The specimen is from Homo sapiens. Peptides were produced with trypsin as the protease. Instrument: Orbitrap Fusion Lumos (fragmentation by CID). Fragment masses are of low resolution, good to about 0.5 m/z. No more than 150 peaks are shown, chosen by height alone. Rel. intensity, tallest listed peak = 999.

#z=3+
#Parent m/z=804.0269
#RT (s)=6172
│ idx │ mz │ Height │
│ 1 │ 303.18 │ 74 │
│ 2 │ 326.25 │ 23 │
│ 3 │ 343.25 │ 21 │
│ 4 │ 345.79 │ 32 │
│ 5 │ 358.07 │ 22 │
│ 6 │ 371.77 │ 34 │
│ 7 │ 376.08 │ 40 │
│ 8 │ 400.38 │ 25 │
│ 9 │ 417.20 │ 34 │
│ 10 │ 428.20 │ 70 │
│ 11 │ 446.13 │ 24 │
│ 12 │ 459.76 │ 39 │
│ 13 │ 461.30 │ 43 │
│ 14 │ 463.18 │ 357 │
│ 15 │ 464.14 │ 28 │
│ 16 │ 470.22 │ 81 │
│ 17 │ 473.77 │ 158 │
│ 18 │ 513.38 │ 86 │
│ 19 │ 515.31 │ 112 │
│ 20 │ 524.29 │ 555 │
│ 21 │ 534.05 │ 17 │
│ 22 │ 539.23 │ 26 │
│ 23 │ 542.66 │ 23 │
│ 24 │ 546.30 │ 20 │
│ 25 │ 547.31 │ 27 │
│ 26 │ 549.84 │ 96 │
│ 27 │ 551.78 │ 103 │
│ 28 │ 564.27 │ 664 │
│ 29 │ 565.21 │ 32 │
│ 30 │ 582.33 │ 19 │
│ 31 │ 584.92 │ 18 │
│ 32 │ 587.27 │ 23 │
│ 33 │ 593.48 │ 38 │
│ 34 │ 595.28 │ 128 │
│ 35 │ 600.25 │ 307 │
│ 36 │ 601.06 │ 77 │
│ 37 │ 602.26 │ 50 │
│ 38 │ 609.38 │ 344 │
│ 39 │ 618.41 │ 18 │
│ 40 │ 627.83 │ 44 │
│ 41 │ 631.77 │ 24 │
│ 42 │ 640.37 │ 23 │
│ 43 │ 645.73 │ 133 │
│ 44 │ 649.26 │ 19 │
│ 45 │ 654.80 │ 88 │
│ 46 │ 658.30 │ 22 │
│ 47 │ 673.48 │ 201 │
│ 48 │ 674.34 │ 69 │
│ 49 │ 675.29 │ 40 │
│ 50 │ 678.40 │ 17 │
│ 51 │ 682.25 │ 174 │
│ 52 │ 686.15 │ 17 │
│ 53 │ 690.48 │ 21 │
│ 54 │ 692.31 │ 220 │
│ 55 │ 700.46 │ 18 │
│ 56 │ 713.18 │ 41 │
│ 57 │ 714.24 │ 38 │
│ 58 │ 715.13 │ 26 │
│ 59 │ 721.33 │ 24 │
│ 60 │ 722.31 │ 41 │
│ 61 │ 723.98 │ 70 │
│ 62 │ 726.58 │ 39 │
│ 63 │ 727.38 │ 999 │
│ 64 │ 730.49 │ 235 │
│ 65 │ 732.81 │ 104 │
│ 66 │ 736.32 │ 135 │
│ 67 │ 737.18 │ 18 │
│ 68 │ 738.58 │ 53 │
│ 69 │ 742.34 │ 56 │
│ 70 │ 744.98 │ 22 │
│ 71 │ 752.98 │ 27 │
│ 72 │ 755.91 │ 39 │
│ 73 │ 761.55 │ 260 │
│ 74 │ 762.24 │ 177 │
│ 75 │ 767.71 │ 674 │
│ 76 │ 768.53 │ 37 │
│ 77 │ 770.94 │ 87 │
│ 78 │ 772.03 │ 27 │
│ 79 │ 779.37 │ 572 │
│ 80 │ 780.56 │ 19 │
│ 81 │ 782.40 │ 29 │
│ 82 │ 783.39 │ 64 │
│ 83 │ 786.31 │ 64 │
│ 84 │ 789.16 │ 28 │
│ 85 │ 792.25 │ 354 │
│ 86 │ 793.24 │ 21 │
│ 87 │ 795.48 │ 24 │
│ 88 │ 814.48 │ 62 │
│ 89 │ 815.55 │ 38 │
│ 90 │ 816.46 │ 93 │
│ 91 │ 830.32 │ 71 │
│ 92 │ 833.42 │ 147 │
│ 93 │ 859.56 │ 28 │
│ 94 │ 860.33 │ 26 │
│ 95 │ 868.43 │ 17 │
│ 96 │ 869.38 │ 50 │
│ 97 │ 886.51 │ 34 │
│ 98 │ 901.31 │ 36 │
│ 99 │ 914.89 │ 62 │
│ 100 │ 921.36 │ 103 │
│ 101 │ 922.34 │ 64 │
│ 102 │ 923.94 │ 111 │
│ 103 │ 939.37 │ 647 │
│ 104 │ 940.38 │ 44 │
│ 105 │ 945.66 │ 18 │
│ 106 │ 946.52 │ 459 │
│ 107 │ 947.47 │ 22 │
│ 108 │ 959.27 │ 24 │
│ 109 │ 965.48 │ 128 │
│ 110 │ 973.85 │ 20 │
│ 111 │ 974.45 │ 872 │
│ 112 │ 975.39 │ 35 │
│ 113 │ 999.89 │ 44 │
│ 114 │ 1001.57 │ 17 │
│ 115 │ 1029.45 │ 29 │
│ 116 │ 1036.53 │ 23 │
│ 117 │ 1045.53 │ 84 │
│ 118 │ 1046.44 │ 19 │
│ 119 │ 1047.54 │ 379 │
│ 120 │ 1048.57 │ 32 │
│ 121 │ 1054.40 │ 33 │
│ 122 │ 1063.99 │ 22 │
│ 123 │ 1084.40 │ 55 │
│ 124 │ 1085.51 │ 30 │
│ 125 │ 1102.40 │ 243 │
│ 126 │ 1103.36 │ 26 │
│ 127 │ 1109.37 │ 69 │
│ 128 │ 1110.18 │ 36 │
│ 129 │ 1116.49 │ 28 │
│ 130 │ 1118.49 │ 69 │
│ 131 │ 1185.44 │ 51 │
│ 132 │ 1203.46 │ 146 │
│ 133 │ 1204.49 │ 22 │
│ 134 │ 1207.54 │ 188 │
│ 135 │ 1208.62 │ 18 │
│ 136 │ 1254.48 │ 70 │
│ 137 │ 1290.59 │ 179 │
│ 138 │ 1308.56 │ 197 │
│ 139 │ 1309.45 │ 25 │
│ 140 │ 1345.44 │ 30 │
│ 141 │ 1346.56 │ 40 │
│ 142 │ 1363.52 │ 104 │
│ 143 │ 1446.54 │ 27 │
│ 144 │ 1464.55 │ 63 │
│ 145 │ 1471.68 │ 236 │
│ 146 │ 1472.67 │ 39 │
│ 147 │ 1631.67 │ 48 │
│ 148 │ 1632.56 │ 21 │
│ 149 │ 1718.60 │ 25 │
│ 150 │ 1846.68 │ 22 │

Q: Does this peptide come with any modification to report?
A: The answer is yes: a TMT 6/10/11-plex tag on the N-terminus, carbamidomethylation on C4, carbamidomethylation on C5, carbamidomethylation on C8, carbamidomethylation on C11 and carbamidomethylation on C15.

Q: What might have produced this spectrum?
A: [+229.1629]-LGLC[+57.0215]C[+57.0215]ITC[+57.0215]TYC[+57.0215]SQTC[+57.0215]QR
Conf.: 99%

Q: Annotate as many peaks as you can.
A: 303.18 is y2 | 463.18 is y3 | 564.27 is y4 | 692.31 is y5 | 779.37 is y6 | 939.37 is y7 | 470.22 is y7++ | 1102.40 is y8 | 551.78 is y8++ | 1203.46 is y9 | 1363.52 is y10 | 682.25 is y10++ | 1464.55 is y11 | 732.81 is y11++ | 869.38 is y13++ | 343.25 is b1 | 400.38 is b2 | 513.38 is b3 | 673.48 is b4 | 833.42 is b5 | 946.52 is b6 | 473.77 is b6++ | 1047.54 is b7 | 524.29 is b7++ | 1207.54 is b8 | 1308.56 is b9 | 654.80 is b9++ | 1471.68 is b10 | 736.32 is b10++ | 1631.67 is b11 | 816.46 is b11++ | 923.94 is b13++ | 974.45 is b14++ | 1054.40 is b15++ | 1118.49 is b16++ | 446.13 is y3-NH3 | 762.24 is y6-NH3 | 921.36 is y7-H2O | 595.28 is b8-H2O++ | 1290.59 is b9-H2O | 645.73 is b9-H2O++ | 727.38 is b10-H2O++ | 965.48 is b14-H2O++ | 1045.53 is b15-H2O++ | 464.14 is y3 isotope | 565.21 is y4 isotope | 780.56 is y6 isotope | 947.47 is b6 isotope | 1048.57 is b7 isotope | 1103.36 is y8 isotope | 1204.49 is y9 isotope | 1208.62 is b8 isotope | 1309.45 is b9 isotope | 1472.67 is b10 isotope | 1632.56 is b11 isotope